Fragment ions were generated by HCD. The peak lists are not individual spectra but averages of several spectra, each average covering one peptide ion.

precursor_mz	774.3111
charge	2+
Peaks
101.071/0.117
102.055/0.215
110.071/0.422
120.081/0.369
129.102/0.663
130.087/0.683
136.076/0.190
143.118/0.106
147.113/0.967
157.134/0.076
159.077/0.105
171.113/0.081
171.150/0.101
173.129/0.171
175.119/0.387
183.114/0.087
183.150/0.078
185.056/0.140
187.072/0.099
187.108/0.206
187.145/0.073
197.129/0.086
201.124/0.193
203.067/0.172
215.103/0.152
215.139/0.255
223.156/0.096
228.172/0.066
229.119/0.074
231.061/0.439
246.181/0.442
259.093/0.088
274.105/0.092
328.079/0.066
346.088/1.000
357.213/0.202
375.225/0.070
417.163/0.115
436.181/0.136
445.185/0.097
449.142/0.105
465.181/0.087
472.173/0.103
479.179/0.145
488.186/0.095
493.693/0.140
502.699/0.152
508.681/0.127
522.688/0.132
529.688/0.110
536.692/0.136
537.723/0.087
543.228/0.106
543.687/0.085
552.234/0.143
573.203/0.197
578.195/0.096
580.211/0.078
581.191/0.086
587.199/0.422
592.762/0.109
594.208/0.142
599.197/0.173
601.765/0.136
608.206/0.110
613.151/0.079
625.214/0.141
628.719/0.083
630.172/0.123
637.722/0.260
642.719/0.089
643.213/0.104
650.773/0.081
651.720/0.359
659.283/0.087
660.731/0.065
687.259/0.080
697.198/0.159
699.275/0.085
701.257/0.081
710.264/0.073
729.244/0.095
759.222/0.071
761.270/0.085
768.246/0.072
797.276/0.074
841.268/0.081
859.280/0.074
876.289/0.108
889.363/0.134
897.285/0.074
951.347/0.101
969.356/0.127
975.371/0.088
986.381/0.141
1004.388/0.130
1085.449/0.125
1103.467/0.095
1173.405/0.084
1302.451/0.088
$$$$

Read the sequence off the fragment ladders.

A precursor at m/z 774.3111 with charge 2+ means a neutral mass of 1546.608 Da.

y series (read from the C-terminus; start 19.018, water plus a proton):
y1 147.113: +128.095 = K
y2 246.181: +99.068 = V
y3 375.225: +129.044 = E
y 1004.388: +629.163 = a gap, left open
y 1103.467: +99.079 = V
Gap from the last y ion to MH+: 444.15 = a gap, left open

The b ladder begins at 1.007 (a proton) and is read from the N-terminus:
b2 231.061: +230.054 = perhaps D + D
b3 346.088: +115.027 = D
b 697.198: +351.110 = a gap, left open
b 768.246: +71.048 = A
b 897.285: +129.039 = E
b 1173.405: +276.120 = a mass that would fit E + F
b 1302.451: +129.046 = E
What is left from the last b ion to MH+ less water: 227.15 = a mass that would fit A + R, or K + V

Between the cleavages of b 346.088 and y 1103.467, by the precursor mass: 99.07 = V
Between the cleavages of b 697.198 and y 1004.388, by the precursor mass: 152.96 = D(+37.96)

Together the steps give [230.054 Da]DVVD(+37.96)AE[276.120 Da]EVK, with each open stretch written as its mass.

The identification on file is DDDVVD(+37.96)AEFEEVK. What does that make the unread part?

DD accounts for the 230.054 gap (calc. 230.054).
FE accounts for the 276.120 gap (calc. 276.111).
Peptide mass: 1546.608 Da (calculated).

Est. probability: 0.99
What each peak is:
ion	m/z
b3	346.088
y1	147.113
y1-NH3	130.087
y1-H2O	129.102
y2	246.181
b2	231.061
Imm-F	120.081
Imm-E	102.055
y3-H2O	357.213
a2	203.067
b6	697.198
y8 2+	502.699
y9 2+	552.234
y8-H2O	986.381
y8-H2O 2+	493.693
y10 2+	601.765
y8	1004.388
y9-H2O	1085.449
y10-H2O 2+	592.762
y9-H2O 2+	543.228
y9	1103.467
b11	1302.451
y11 2+	659.283
b10	1173.405
y11-NH3 2+	650.773
b8	897.285
b7	768.246
y3	375.225
b3-H2O	328.079
y2-H2O	228.172